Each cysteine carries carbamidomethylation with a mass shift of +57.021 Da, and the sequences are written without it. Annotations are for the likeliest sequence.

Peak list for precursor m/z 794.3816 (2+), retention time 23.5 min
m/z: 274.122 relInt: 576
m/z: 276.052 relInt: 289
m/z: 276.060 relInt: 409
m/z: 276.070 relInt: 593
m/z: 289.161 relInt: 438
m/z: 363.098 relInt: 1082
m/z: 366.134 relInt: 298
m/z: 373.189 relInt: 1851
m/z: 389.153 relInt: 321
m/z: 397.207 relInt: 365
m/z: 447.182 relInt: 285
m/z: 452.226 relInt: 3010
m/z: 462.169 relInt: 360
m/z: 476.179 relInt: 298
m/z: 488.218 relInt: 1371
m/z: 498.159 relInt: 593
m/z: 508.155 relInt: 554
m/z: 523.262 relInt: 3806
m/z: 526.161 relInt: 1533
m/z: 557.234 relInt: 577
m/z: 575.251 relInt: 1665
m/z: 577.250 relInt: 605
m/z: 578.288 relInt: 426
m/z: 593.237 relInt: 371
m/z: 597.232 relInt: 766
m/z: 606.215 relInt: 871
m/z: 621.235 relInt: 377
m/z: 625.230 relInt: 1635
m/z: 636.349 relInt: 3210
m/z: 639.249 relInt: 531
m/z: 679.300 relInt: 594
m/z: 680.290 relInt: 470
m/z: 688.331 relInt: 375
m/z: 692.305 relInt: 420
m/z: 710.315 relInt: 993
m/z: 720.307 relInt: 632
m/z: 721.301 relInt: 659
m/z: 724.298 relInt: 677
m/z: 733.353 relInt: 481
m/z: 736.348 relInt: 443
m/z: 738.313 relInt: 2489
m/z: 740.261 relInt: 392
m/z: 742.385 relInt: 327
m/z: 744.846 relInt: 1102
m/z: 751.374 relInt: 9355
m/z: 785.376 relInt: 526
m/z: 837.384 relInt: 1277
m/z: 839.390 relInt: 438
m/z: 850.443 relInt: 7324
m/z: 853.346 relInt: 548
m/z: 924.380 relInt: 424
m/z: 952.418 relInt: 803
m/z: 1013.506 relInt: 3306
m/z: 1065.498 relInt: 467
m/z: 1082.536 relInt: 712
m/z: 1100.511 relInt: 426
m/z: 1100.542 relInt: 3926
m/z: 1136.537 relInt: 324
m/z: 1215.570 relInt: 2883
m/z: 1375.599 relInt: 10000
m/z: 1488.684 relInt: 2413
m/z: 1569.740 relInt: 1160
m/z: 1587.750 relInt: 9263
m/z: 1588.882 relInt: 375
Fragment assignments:
289.16  y2 +NR
452.23  y3 +Y
523.26  y4 +A
636.35  y5 +L
751.37  y6 +D
850.44  y7 +V
1013.51  y8 +Y
1100.54  y9 +S
1215.57  y10 +D
1375.60  y11 +C
1488.68  y12 +L
744.85  y12^2
373.19  b3 +VLC
488.22  b4 +D
575.25  b5 +S
738.31  b6 +Y
837.38  b7 +V
952.42  b8 +D
1065.50  b9 +L
1136.54  b10 +A
1082.54  y9-18
679.30  y11-18^2
557.23  b5-18
720.31  b6-18
785.38  prec-18^2
1587.75  prec
274.12  internal-LC
363.10  internal-CDS
389.15  internal-LCD
476.18  internal-LCDS
526.16  internal-CDSY
Potential peptides:
1. VLCDSYVDLAYNR (prob. 0.99)
PTMs: only the fixed ones
Chemical formula: C69H106N18O23S
Theoretical neutral mass: 1586.7399 Da
Precursor mass error: +5.5 ppm
Bonds covered: 11 of 12
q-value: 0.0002
Protein: Purine nucleoside phosphorylase, putative (PBANKA_1113000, A0A509ASB0)
Species: Plasmodium berghei
Order not shown by the fragments: N12-R13

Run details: The sample was digested using trypsin. MS instrument: timsTOF Pro.